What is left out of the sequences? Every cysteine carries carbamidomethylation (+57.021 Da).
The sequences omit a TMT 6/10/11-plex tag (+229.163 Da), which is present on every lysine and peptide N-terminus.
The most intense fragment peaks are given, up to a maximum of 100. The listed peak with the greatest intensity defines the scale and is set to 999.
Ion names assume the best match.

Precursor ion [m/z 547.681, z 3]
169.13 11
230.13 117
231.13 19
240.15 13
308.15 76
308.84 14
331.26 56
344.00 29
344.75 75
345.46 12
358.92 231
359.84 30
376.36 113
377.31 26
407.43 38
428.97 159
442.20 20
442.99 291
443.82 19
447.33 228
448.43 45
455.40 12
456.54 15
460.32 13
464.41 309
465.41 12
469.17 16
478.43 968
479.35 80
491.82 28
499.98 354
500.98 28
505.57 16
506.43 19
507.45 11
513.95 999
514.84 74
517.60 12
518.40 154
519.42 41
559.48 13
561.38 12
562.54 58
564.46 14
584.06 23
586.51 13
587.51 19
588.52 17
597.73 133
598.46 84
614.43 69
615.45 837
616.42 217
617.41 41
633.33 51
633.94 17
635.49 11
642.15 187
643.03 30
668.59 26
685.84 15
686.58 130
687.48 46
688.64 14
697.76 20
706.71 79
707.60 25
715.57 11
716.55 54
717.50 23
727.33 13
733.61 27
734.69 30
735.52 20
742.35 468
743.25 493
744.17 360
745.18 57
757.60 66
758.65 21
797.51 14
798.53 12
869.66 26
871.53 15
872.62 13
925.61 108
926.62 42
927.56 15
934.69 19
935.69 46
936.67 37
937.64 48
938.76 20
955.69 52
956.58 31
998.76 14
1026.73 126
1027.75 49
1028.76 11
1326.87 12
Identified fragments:
* 331.26 = a1
* 344.00 = y5 2+
* 358.92 = b2 2+
* 376.36 = y1
* 377.31 = y1 M+1
* 407.43 = b3 2+
* 442.99 = b4 2+
* 447.33 = y2
* 448.43 = y2 M+1
* 478.43 = b5 2+
* 513.95 = b6 2+
* 518.40 = y3
* 519.42 = y3 M+1
* 562.54 = b7 2+
* 597.73 = b8 2+
* 615.45 = y4
* 616.42 = y4 M+1
* 642.15 = y9 2+
* 686.58 = y5
* 687.48 = y5 M+1
* 716.55 = b2
* 717.50 = b2 M+1
* 757.60 = y6
* 758.65 = y6 M+1
* 925.61 = y8
* 926.62 = y8 M+1
* 937.64 = b5-H2O
* 938.76 = b5-H2O M+1
* 955.69 = b5
* 956.58 = b5 M+1
* 1026.73 = b6
* 1027.75 = b6 M+1
Possible identities: {"EKPAAAPAAK": 0.99}
Modifications: only the fixed ones
Formula: C66[13C]12H132N15[15N]3O19
Calculated mass: 1640.0230 Da
Bonds covered: 9 of 9
From protein: Titin (Ttn, A2ASS6)
Species: Mus musculus
Neutral mass: 1640.021 Da
Order taken from the database: none

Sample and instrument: This one is from Mus musculus. Conditions of this sample: strain: C57BL/6 background; material: tibialis anterior muscle; health: mixed: healthy and Duchenne muscular dystrophy models; time: 16 weeks of age; multiplexed genotypes: wild type, mdx, mdx52 (3 mice each). The protease used was trypsin. The peptide ions were fragmented by CID; the mass spectrometer was Q Exactive. The fragment scans are low resolution (about ±0.5 m/z).